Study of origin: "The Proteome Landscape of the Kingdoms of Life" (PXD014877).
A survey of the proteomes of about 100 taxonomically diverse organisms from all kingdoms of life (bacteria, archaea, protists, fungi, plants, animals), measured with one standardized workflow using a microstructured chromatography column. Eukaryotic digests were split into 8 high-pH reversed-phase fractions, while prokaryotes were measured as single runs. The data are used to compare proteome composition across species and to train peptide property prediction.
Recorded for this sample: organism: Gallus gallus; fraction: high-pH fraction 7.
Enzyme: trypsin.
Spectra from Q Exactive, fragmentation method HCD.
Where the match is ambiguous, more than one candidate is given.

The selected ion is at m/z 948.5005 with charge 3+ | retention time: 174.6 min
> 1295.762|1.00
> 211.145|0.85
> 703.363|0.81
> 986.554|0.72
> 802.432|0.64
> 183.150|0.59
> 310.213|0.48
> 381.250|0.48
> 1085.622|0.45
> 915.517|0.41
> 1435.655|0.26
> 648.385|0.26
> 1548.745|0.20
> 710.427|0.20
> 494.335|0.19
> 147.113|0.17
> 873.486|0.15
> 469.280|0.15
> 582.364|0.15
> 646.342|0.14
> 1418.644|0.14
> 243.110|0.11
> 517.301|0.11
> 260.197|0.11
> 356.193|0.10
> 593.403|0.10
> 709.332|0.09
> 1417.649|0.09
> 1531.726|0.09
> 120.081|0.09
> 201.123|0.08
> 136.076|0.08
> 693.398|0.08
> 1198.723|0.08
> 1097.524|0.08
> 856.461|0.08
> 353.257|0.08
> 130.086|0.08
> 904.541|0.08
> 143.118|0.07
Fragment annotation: 130.086 (y(1)-NH3); 136.076 (Y immonium); 147.113 (y(1)); 183.150 (internal IP-CO); 211.145 (internal IP); 243.110 (internal NQ); 260.197 (y(2)); 310.213 (internal PLV); 356.193 (internal LNQ); 381.250 (internal GIPL); 469.280 (b(4)); 494.335 (internal PLVAI); 517.301 (y(4)); 582.364 (b(5)); 593.403 (internal PLVAIV); 646.342 (y(5)); 648.385 (y(12)^2); 693.398 (b(6)-NH3); 703.363 (y(6)); 710.427 (b(6)); 802.432 (y(7)); 856.461 (b(7)-NH3); 873.486 (b(7)); 915.517 (y(8)); 986.554 (y(9)); 1085.622 (y(10)); 1295.762 (y(12)); 1417.649 (b(12)-H2O); 1418.644 (b(12)-NH3); 1435.655 (b(12)); 1531.726 (b(13)-NH3); 1548.745 (b(13))
Assignment: LLNQLQYC[Carbamidomethyl]EDTGIPLVAIVGEQELK
Chance of being right: 99%
Calculated mass: 2842.4786 Da | Error: +0.4 ppm | Bonds covered: 15 of 24 | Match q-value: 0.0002 | Precursor neutral mass: 2842.480 Da | Residues the ladder does not order: L1-Q4, C8-G12, P14-L15, Q22-E23